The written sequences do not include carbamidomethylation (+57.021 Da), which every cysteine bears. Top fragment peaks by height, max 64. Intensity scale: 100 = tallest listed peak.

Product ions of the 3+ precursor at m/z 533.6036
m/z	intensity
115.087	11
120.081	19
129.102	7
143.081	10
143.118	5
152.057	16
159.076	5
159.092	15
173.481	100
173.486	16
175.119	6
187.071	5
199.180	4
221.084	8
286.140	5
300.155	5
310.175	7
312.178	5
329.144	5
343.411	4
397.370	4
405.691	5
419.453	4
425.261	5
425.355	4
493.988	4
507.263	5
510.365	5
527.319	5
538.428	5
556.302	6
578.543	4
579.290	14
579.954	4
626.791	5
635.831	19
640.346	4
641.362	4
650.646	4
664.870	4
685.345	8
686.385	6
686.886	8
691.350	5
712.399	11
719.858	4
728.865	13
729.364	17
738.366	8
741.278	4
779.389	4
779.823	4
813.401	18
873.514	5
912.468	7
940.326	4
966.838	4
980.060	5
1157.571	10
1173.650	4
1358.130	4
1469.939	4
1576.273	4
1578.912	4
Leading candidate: AAGELGSTVQEMLHR, 99%
Modifications: none
Elemental formula: C66H111N21O23S
Calculated monoisotopic mass: 1597.7882 Da
Precursor error: +0.5 ppm
Explained intensity: 32%
Protein match: Thioredoxin domain-containing protein (CHLRE_04g232602v5, A0A2K3DV02)
Taxon: Chlamydomonas reinhardtii
Order not shown by the fragments: G3-E4, G6-S7
Ions assigned: 635.83 = y11++, 813.40 = y6, 729.36 = y13++ 13C, 579.29 = y10++, 728.87 = y13++, 115.09 = a2, 1157.57 = y10, 143.08 = b2, 685.35 = y5, 912.47 = y7, 556.30 = y4, 175.12 = y1, 691.35 = y12-H2O++, 312.18 = y2, 329.14 = b4, 300.16 = internal GEL, 507.26 = y8++, 425.26 = y3, 719.86 = y13-H2O++
Likely also present: KGVELNAFGLEEYK, 3+, precursor 532.95. Ions: 310.18 = y2, 527.32 = b5, 641.36 = b6, 712.40 = b7, 738.37 = y6

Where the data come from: Taxonomy: Chlamydomonas reinhardtii. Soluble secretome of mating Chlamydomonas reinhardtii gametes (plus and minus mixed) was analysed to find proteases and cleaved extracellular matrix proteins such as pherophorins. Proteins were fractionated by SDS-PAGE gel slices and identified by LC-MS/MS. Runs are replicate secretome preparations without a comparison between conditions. Protein cleavage by trypsin. Mass spectrometer: Orbitrap Fusion. Fragmentation method: HCD.